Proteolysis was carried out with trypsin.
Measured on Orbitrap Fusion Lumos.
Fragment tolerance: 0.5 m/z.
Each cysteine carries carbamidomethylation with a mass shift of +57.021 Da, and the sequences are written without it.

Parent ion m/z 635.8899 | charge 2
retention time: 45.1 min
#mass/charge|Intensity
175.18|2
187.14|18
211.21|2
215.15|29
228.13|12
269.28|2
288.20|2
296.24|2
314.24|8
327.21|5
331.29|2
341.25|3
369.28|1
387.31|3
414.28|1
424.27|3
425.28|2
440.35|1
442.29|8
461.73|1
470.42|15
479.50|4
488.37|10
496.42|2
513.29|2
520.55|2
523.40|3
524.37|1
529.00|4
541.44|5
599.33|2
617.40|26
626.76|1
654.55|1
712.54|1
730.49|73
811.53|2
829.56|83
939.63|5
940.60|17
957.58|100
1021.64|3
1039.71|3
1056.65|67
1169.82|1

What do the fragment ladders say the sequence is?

Neutral precursor mass: 1269.765 Da, from m/z 635.8899 at charge 2+.

Stepping through the y ions from the C-terminus, beginning from water plus a proton (19.018):
y1 175.18: +156.16 = R
y2 288.20: +113.02 = L/I
y3 387.31: +99.11 = V
y4 488.37: +101.06 = T
y5 617.40: +129.03 = E
y6 730.49: +113.09 = L/I
y7 829.56: +99.07 = V
y8 957.58: +128.02 = K/Q
y9 1056.65: +99.07 = V
Mass difference, last y ion to MH+: 214.12 = a gap (could be D + V, or L/I + T, in either order)

Reading the b ions from the N-terminus, with a proton (1.007) as the start:
b2 215.15: +214.14 = a gap (could be D + V, or L/I + T, in either order)
b3 314.24: +99.09 = V
b4 442.29: +128.05 = K/Q
b5 541.44: +99.15 = V

Sequence with mass gaps: (214.14 Da)V(K/Q)VLETVLR. L is written for L/I.

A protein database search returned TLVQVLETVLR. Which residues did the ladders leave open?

TL weighs 214.132, for the gap of 214.14.
Its calculated mass is 1269.766 Da, and the precursor gives 1269.765.

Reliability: almost certain
Peak labels: y(1) = 175.18 | a(2) = 187.14 | b(2) = 215.15 | y(2) = 288.20 | b(3)-H2O = 296.24 | b(3) = 314.24 | y(3) = 387.31 | b(4)-H2O = 424.27 | b(4) = 442.29 | y(4)-H2O or y(8)-H2O 2+ = 470.42 | y(8) 2+ = 479.50 | y(4) = 488.37 | a(5) = 513.29 | b(5)-H2O = 523.40 | y(9) 2+ = 529.00 | b(5) = 541.44 | y(5) = 617.40 | y(6) = 730.49 | y(7)-H2O = 811.53 | y(7) = 829.56 | y(8)-H2O = 939.63 | y(8)-NH3 = 940.60 | y(8) = 957.58 | y(9)-NH3 = 1039.71 | y(9) = 1056.65